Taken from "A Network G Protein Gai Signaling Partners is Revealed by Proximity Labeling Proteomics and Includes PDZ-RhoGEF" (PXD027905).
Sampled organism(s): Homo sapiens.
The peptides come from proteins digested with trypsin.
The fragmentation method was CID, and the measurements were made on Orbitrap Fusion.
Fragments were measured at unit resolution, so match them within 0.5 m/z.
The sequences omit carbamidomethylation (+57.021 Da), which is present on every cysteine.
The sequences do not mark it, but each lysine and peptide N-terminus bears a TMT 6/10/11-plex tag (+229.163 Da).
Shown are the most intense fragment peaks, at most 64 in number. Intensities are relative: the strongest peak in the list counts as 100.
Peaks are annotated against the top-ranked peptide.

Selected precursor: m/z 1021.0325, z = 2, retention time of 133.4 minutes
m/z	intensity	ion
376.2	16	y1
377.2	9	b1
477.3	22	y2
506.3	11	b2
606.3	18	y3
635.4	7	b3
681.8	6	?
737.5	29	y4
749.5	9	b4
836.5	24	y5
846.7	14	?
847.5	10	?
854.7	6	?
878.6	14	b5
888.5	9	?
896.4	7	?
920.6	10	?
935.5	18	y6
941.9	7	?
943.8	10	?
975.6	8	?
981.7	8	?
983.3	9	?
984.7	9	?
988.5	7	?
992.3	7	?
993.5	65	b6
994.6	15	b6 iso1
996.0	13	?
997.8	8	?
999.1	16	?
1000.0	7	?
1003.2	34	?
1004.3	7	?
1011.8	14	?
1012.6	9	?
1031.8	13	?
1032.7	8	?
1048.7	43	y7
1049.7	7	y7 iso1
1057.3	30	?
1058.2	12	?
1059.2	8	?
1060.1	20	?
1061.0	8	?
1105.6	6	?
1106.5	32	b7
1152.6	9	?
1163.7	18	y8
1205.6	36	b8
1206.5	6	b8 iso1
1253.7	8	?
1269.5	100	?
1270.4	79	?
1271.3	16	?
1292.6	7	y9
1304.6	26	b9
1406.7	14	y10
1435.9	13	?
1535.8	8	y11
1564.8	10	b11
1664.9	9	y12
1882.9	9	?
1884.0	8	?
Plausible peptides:
#1 FEENEDIVVMETK (almost certain)
Modified residues: only the fixed ones
Chemical formula: C84[13C]8H147N17[15N]2O30S
Error: +0.7 ppm
Bond coverage: 12 of 12
Source protein: Inositol 1,4,5-trisphosphate-gated calcium channel ITPR3 (ITPR3, Q14573)
Measured neutral mass: 2040.050 Da